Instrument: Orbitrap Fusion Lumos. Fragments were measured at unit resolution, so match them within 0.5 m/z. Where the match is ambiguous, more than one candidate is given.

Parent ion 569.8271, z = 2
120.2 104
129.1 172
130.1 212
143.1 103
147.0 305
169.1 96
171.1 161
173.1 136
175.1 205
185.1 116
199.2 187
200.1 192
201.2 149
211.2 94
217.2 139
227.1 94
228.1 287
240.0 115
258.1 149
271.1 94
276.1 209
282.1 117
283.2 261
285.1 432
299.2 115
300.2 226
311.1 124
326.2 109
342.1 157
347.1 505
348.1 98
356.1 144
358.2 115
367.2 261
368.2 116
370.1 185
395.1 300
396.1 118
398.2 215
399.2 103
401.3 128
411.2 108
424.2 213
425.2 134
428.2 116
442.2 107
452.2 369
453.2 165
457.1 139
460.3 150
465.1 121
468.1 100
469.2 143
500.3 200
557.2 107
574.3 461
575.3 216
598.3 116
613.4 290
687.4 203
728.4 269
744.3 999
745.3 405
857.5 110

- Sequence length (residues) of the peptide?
  The peptide has 11 residues.

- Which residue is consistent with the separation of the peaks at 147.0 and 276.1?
  Subtraction gives 129.1, which matches the residue mass of glutamate (E) (129.0).

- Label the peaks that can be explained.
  [(147.0, "y1 +K"), (276.1, "y2 +E"), (347.1, "y3 +A"), (460.3, "y4 +I"), (574.3, "y5 +N"), (687.4, "y6 +I"), (744.3, "y7 +G"), (857.5, "y8 +L"), (169.1, "b2 +(-17.03)-QG"), (282.1, "b3 +L"), (395.1, "b4 +L"), (452.2, "b5 +G"), (130.1, "y1-NH3"), (258.1, "y2-H2O"), (442.2, "y4-H2O"), (557.2, "y5-NH3"), (367.2, "a4"), (575.3, "y5 13C"), (745.3, "y7 13C")]

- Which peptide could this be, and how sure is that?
  (-17.03)-QGLLGINIAEK
Confidence in the match: firm

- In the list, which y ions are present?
  y1, y2, y3, y4, y5, y6, y7 and y8.